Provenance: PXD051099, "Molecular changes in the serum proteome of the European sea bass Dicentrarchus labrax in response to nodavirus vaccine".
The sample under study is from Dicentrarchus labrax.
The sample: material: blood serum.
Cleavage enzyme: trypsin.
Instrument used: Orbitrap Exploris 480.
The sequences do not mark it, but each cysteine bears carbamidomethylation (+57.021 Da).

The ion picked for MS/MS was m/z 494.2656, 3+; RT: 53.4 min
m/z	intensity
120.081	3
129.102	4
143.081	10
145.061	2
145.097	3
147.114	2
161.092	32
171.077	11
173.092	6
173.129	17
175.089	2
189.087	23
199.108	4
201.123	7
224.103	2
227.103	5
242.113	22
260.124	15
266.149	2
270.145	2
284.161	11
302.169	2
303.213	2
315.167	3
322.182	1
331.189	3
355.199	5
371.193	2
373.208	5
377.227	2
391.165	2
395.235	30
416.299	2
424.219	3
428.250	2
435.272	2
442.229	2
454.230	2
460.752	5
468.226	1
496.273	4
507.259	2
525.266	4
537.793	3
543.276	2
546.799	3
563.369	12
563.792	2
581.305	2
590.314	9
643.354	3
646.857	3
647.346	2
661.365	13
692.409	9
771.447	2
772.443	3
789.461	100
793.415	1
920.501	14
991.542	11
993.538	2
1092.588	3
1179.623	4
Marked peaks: 147.114 -> y1 +K, 303.213 -> y2 +R, 416.299 -> y3 +I, 563.369 -> y4 +F, 692.409 -> y5 +E, 789.461 -> y6 +P, 395.235 -> y6 2+, 920.501 -> y7 +M, 460.752 -> y7 2+, 991.542 -> y8 +A, 496.273 -> y8 2+, 1092.588 -> y9 +T, 546.799 -> y9 2+, 1179.623 -> y10 +S, 590.314 -> y10 2+, 646.857 -> y11 2+ +L, 189.087 -> b2 +TS, 302.169 -> b3 +L, 129.102 -> y1-H2O, 771.447 -> y6-H2O, 772.443 -> y6-NH3, 537.793 -> y9-H2O 2+, 581.305 -> y10-H2O 2+, 171.077 -> b2-H2O, 284.161 -> b3-H2O, 371.193 -> b4-H2O, 543.276 -> b6-H2O, 161.092 -> a2, 145.097 -> internal-TA-CO, 173.092 -> internal-TA, 173.129 -> internal-SL-CO, 199.108 -> internal-PE-CO, 201.123 -> internal-SL, 227.103 -> internal-PE, 242.113 -> internal-STA-H2O, 260.124 -> internal-STA, 373.208 -> internal-LSTA, 391.165 -> internal-STAM, 643.354 -> internal-PEFIR, 120.081 -> imm. F
Putative peptide: TSLSTAMPEFIRK, secure, 99%
Mods: none
Chemical formula: C65H109N17O20S
Calculated mass: 1479.7755 Da
Bonds covered: 11 of 12
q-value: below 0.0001
Organism: Dicentrarchus labrax
Order not fixed by the main ion series: T1-S2